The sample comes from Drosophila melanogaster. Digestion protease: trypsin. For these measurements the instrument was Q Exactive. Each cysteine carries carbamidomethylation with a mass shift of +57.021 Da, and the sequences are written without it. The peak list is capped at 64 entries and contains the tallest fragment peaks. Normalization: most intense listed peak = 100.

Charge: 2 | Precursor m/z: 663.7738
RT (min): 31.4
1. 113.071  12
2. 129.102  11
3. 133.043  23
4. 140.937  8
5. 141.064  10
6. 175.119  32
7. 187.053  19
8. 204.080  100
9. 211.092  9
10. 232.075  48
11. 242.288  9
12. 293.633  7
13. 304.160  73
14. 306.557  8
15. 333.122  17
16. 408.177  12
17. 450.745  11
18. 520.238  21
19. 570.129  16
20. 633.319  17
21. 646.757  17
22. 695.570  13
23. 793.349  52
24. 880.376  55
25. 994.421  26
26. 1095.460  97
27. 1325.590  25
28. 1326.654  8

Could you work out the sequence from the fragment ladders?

The precursor ion (m/z 663.7738, charge 2+) has a neutral mass of 1325.533 Da.

y ions in order from the C-terminus, measured from water plus a proton (19.018):
y1 175.119: +156.101 = R
y2 304.160: +129.041 = E
y4 520.238: +216.078 = perhaps D + T, or E + S (order unknown)
y5 633.319: +113.081 = L/I
y6 793.349: +160.030 = C(+57.02)
y7 880.376: +87.027 = S
y8 994.421: +114.045 = N
y9 1095.460: +101.039 = T
Whole peptide (MH+) minus the last y ion: 231.08 = perhaps A + C(+57.02) (order unknown)

b series, N-terminal end first, starting from the mass of a proton (1.007):
b2 232.075: +231.068 = perhaps A + C(+57.02) (order unknown)
b3 333.122: +101.047 = T

So far the sequence reads <gap 231.068>TNSCL<gap 216.078>ER, with masses in place of the unread parts. Leu and Ile weigh the same, so both are written L.

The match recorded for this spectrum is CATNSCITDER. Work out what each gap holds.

231.068 Da is C(+57.02)A, whose residues add up to 231.068.
216.078 Da is TD, whose residues add up to 216.075.
Total: 1325.534 Da calculated, 1325.533 Da from the precursor.

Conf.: 99%
Peak identities: a1 at 133.043, y1 at 175.119, a2 at 204.080, b2 at 232.075, y2 at 304.160, b3 at 333.122, y4 at 520.238, y5 at 633.319, y6 at 793.349, y7 at 880.376, y8 at 994.421, y9 at 1095.460